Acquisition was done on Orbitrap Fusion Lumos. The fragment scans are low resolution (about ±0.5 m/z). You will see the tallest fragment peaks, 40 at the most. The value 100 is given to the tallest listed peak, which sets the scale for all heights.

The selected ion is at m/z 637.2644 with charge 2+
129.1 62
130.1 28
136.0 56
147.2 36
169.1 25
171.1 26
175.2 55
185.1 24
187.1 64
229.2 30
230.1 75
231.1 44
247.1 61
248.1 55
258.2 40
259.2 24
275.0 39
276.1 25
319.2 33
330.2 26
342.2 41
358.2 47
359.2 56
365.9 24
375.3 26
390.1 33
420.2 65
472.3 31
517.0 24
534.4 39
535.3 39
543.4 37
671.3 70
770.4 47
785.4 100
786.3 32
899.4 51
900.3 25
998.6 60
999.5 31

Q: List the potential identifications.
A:
- [Ammonia-loss]-QYDVSYDTGDK, 99%

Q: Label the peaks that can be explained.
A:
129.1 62 y1-H2O
130.1 28 ?
136.0 56 Y immonium
147.2 36 y1
169.1 25 ?
171.1 26 ?
175.2 55 ?
185.1 24 ?
187.1 64 ?
229.2 30 ?
230.1 75 ?
231.1 44 ?
247.1 61 a2
248.1 55 ?
258.2 40 ?
259.2 24 ?
275.0 39 b2
276.1 25 ?
319.2 33 y3
330.2 26 ?
342.2 41 ?
358.2 47 ?
359.2 56 ?
365.9 24 ?
375.3 26 ?
390.1 33 b3
420.2 65 y4
472.3 31 ?
517.0 24 ?
534.4 39 ?
535.3 39 y5
543.4 37 ?
671.3 70 ?
770.4 47 ?
785.4 100 y7
786.3 32 y7 M+1
899.4 51 ?
900.3 25 ?
998.6 60 ?
999.5 31 y9

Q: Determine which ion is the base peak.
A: mz=785.4; ion=y7; description=the last 7 residues (SYDTGDK), charge 1+